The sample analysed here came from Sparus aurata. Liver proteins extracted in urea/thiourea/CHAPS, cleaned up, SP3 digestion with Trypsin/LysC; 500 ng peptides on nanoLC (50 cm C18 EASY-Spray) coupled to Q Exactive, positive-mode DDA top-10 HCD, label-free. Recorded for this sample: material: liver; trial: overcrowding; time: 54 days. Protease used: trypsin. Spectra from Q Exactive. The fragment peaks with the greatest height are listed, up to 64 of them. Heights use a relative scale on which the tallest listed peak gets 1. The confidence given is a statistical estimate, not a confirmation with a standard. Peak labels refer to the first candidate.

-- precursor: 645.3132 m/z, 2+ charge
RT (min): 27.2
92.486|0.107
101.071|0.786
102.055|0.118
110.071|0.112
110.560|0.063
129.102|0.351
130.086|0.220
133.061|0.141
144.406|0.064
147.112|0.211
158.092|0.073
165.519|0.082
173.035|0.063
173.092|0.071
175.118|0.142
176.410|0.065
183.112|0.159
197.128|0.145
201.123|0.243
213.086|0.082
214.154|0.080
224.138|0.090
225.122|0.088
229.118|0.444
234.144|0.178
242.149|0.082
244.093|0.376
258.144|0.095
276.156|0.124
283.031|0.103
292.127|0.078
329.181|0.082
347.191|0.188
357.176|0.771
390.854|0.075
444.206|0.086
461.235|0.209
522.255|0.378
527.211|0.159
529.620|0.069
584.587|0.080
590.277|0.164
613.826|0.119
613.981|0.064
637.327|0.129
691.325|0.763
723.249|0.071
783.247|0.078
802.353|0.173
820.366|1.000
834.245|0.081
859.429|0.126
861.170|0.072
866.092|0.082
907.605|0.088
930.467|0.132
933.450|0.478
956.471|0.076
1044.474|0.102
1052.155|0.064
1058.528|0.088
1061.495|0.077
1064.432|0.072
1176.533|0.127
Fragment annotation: 147.112 y1+ | 276.156 y2+ | 347.191 y3+ | 461.235 y4+ | 590.277 y5+ | 691.325 y6+ | 820.366 y7+ | 933.450 y8+ | 1176.533 y10+ | 229.118 b2+ | 357.176 b3+ | 129.102 y1-H2O+ | 130.086 y1-NH3+ | 258.144 y2-H2O+ | 444.206 y4-NH3+ | 802.353 y7-H2O+ | 1044.474 y9-NH3+ | 522.255 y9-H2O++ | 201.123 a2+ | 329.181 a3+ | 214.154 internal QL-CO | 242.149 internal QL | 244.093 internal DQ | 101.071 imm. Q | 102.055 imm. E
Rank 1: IDQLETENAEK
Estimated probability: 99%
PTMs: none
Elemental formula: C53H88N14O23
Precursor mass error: -2.2 ppm
Share of listed intensity explained: 67%
Residues whose order the peaks leave open: none